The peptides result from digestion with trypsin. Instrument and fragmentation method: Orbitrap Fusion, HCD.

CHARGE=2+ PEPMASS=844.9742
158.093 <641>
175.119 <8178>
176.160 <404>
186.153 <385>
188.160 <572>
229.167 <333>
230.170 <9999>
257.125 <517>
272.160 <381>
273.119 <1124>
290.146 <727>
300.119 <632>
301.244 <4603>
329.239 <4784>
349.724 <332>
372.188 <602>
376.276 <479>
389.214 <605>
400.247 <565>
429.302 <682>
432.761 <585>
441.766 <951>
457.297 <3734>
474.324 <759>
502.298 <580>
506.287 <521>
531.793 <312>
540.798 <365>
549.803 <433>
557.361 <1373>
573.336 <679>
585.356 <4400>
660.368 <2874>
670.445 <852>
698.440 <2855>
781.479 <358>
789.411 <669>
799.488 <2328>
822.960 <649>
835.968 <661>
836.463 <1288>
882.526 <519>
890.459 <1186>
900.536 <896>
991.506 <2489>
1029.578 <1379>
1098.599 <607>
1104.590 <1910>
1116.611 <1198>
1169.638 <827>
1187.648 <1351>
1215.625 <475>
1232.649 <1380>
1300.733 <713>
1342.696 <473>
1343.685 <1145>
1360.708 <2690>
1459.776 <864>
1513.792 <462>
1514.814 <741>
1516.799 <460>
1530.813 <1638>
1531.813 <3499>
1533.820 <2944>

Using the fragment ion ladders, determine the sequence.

The neutral mass of the precursor (m/z 844.9742, 2+) is 1687.934 Da.

y series, read from the C-terminus, beginning at water plus a proton (19.018):
y1 175.119: +156.101 = R
y2 290.146: +115.027 = D
y3 389.214: +99.068 = V
y4 502.298: +113.084 = L/I
y5 573.336: +71.038 = A
y6 660.368: +87.032 = S
y7 789.411: +129.043 = E
y8 890.459: +101.048 = T
y9 991.506: +101.047 = T
y10 1104.590: +113.084 = L/I
y11 1232.649: +128.059 = Q
y12 1360.708: +128.059 = Q
Remainder from the last y ion to MH+: 328.23 = V with the terminal +229.16

b ions in order from the N-terminus, measured from a proton (1.007):
b1 329.239: +328.232 = V with the terminal +229.16
b2 457.297: +128.058 = Q
b3 585.356: +128.059 = Q
b4 698.440: +113.084 = L/I
b5 799.488: +101.048 = T
b6 900.536: +101.048 = T
b7 1029.578: +129.042 = E
b8 1116.611: +87.033 = S
b9 1187.648: +71.037 = A
b10 1300.733: +113.085 = L/I
Going from the last b ion to the whole peptide (MH+ minus water): 370.20 = an unresolved gap

The sequence assigned to this spectrum is [TMT6plex]-VQQLTTESALVDR, and its computed mass is 1687.931 Da. The masses do not tell L from I, so that choice is not read from the ladders.

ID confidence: 0.99
Peak labels: y1+ 175.119, y2+ 290.146, y3+ 389.214, y4+ 502.298, y5+ 573.336, y6+ 660.368, y7+ 789.411, y8+ 890.459, y9+ 991.506, y10+ 1104.590, y11+ 1232.649, y12+ 1360.708, b1+ 329.239, b2+ 457.297, b3+ 585.356, b4+ 698.440, b5+ 799.488, b6+ 900.536, b7+ 1029.578, b8+ 1116.611, b9+ 1187.648, b10+ 1300.733, y1-NH3+ 158.093, y2-NH3+ 273.119, y3-NH3+ 372.188, y11-NH3+ 1215.625, y12-H2O+ 1342.696, y12-NH3+ 1343.685, b5-H2O+ 781.479, b6-H2O+ 882.526, b8-H2O+ 1098.599, b9-H2O+ 1169.638, a1+ 301.244, a2+ 429.302, a3+ 557.361, a4+ 670.445, precursor-H2O++ 835.968, precursor-NH3++ 836.463, int(QQ) 257.125, int(SAL) 272.160, intact tag 230.170